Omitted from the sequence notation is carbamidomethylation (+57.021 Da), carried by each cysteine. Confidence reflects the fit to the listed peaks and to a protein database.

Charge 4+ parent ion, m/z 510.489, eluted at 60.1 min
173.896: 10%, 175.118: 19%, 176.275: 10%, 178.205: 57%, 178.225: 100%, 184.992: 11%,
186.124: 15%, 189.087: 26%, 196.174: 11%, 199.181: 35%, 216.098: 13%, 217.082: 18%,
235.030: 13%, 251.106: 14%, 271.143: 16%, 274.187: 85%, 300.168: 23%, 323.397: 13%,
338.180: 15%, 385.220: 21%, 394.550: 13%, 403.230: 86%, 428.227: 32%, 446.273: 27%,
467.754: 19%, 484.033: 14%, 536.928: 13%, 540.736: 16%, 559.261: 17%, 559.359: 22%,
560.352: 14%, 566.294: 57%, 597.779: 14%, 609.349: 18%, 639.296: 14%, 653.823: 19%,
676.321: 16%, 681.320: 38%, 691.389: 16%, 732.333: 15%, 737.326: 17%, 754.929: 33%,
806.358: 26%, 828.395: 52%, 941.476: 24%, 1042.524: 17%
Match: GK(+114.04)QMEDGHTLFDYEVR
How sure: firm, 99%
PTMs: a diglycine remnant of ubiquitin on K2
Elemental formula: C87H131N25O30S
Bonds covered: 12 of 15
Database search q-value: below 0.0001
From protein: E3 ubiquitin-protein ligase UHRF1 (UHRF1, Q96T88)
Taxon: Homo sapiens
What each peak is: 175.118 is y1; 274.187 is y2; 403.230 is y3; 566.294 is y4; 681.320 is y5; 828.395 is y6; 941.476 is y7; 1042.524 is y8; 676.321 is y11++; 806.358 is y13++; 300.168 is b2; 428.227 is b3; 559.261 is b4; 737.326 is b12++; 385.220 is y3-H2O; 732.333 is y12-NH3++; 540.736 is b9-H2O++

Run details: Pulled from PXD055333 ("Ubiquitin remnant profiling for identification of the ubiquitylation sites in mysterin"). Organism of origin: Homo sapiens. The sample: strain: HEK293T; material: cells; extract: K-ε-GG ubiquitin remnant peptide enrichment. Proteins were digested with trypsin. Instrument and fragmentation method: Orbitrap Fusion Lumos, HCD.